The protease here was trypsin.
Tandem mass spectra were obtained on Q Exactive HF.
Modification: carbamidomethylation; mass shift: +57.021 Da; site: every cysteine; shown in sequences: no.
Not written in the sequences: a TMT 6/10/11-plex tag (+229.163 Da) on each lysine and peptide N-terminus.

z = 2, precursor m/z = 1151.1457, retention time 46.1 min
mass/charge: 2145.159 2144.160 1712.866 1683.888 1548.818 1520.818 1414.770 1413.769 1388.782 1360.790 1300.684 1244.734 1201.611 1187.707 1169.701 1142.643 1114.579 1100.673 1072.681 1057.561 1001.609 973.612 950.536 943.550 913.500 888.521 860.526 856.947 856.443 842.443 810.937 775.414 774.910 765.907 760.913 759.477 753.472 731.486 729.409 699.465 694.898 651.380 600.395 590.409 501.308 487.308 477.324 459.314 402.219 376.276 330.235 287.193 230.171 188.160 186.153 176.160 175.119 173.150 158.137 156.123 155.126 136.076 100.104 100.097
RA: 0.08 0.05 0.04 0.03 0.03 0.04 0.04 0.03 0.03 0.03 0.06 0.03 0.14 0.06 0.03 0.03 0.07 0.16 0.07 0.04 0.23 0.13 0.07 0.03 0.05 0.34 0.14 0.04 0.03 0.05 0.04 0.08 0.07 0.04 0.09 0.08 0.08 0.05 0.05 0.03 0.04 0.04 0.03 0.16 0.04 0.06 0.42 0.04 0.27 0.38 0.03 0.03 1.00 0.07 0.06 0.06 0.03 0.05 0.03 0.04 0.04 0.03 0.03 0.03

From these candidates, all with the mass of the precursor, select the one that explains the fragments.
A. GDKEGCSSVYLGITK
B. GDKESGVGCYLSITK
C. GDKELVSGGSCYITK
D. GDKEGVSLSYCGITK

Which one? C, GDKELVSGGSCYITK. The counts of b and y ions that match are 10 for A, 10 for B, 25 for C and 12 for D.

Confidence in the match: 99%
Explained peaks: 136.076 -> immonium Y | 230.171 -> intact tag | 287.193 -> b1 | 376.276 -> y1 | 402.219 -> b2 | 459.314 -> y2-H2O | 477.324 -> y2 | 487.308 -> internal-KE | 590.409 -> y3 | 600.395 -> internal-KEL | 651.380 -> b9++ | 694.898 -> b10++ | 699.465 -> internal-KELV | 731.486 -> a3 | 753.472 -> y4 | 759.477 -> b3 | 765.907 -> b11-H2O++ | 774.910 -> b11++ | 775.414 -> b11++ isotope | 856.443 -> b12++ | 856.947 -> b12++ isotope | 860.526 -> a4 | 888.521 -> b4 | 913.500 -> y5 | 950.536 -> y13++ | 973.612 -> a5 | 1001.609 -> b5 | 1057.561 -> y7 | 1072.681 -> a6 | 1100.673 -> b6 | 1114.579 -> y8 | 1169.701 -> b7-H2O | 1187.707 -> b7 | 1201.611 -> y9 | 1244.734 -> b8 | 1300.684 -> y10 | 1360.790 -> a10 | 1388.782 -> b10 | 1413.769 -> y11 | 1414.770 -> y11 isotope | 1520.818 -> a11 | 1548.818 -> b11